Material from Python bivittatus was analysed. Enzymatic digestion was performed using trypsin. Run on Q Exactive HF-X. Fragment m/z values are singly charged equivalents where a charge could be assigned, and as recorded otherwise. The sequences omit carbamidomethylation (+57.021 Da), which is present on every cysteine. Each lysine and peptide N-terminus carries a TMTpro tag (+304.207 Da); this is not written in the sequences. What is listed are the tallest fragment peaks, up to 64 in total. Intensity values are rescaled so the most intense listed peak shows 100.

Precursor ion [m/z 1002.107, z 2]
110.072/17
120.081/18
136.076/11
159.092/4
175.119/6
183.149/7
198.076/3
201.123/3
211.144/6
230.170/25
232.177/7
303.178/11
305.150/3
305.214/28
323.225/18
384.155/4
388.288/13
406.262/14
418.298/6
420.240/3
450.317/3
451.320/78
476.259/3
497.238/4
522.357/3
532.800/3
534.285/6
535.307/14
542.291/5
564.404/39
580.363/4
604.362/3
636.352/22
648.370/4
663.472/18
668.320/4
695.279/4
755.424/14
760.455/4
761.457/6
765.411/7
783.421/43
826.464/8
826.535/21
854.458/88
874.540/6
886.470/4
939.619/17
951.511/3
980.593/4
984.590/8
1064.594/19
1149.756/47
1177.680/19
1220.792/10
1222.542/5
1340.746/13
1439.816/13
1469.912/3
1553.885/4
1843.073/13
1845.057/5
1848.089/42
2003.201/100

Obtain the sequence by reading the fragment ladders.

In neutral form, the 2+ precursor at m/z 1002.107 has a mass of 2002.199 Da.

y series, reading in from the C-terminus, initial value water plus a proton (19.018):
y1 451.320: +432.302 = K(+304.21)
y2 564.404: +113.084 = L/I
y3 663.472: +99.068 = V
y4 826.535: +163.063 = Y
y5 939.619: +113.084 = L/I
y7 1149.756: +210.137 = a mass that would fit L/I + P
y8 1220.792: +71.036 = A
Delta mass, final y ion to intact peptide (MH+): 782.41 = an unread stretch

Series: b; read from: N-terminus; start: a proton (1.007):
b1 406.262: +405.255 = T with the terminal +304.21
b2 535.307: +129.045 = E
b3 636.352: +101.045 = T
b4 783.421: +147.069 = F
b5 854.458: +71.037 = A
b6 951.511: +97.053 = P
b7 1064.594: +113.083 = L/I
b8 1177.680: +113.086 = L/I
b9 1340.746: +163.066 = Y
b10 1439.816: +99.070 = V
Step from the last b ion to MH+ less water: 545.38 = a mass that would fit K(+304.21) + L/I

The sequence assigned to this spectrum is TETFAPILYVLK, and its computed mass is 2002.200 Da. These steps cannot tell L from I.

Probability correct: 99%
Fragment assignments:
precursor: 2003.20
b5: 854.46
y1: 451.32
y7: 1149.76
b4: 783.42
y2: 564.40
tag ion: 305.21
b3: 636.35
y4: 826.54
b8: 1177.68
b7: 1064.59
imm F: 120.08
y3: 663.47
y5: 939.62
b2: 535.31
a4: 755.42
b1: 406.26
b9: 1340.75
b10: 1439.82
imm Y: 136.08
y8: 1220.79
a5: 826.46
b4-H2O: 765.41
int. PI-CO: 183.15
int. PI: 211.14
b6: 951.51